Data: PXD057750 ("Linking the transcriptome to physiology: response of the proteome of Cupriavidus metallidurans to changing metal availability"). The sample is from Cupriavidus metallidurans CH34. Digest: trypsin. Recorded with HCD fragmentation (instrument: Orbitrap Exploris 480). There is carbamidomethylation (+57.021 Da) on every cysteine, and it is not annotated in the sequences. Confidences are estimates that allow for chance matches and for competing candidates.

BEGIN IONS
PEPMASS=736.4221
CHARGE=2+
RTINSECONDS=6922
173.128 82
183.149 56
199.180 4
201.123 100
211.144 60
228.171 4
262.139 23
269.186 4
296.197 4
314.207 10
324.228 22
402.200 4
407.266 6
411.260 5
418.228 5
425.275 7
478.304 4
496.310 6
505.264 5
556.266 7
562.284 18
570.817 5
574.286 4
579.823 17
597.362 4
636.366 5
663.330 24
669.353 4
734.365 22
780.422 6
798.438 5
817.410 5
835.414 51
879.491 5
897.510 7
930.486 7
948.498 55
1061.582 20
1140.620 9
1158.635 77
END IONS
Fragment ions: 262.139 is y_2 | 418.228 is y_4 | 505.264 is y_5 | 562.284 is y_6 | 663.330 is y_7 | 734.365 is y_8 | 835.414 is y_9 | 948.498 is y_10 | 1061.582 is y_11 | 1158.635 is y_12 | 579.823 is y_12(2+) | 636.366 is y_13(2+) | 201.123 is b_2 | 314.207 is b_3 | 411.260 is b_4 | 817.410 is y_9-H2O | 930.486 is y_10-H2O | 1140.620 is y_12-H2O | 570.817 is y_12-H2O(2+) | 296.197 is b_3-H2O | 173.128 is a_2 | 183.149 is internal LP-CO | 211.144 is internal LP | 228.171 is internal VK | 324.228 is internal LLP | 425.275 is internal PLLT | 496.310 is internal PLLTA | 597.362 is internal PLLTAT
Suggested sequence: SLLPLLTATGSGVKD
Estimated confidence: 0.99
Monoisotopic mass: 1470.8294 Da | Precursor mass error: +0.2 ppm | Backbone bonds with an ion: 11 of 14 | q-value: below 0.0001 | Protein: Transcriptional regulator, PadR-like family (Rmet_3673, Q1LH31) | Protein's organism: Cupriavidus metallidurans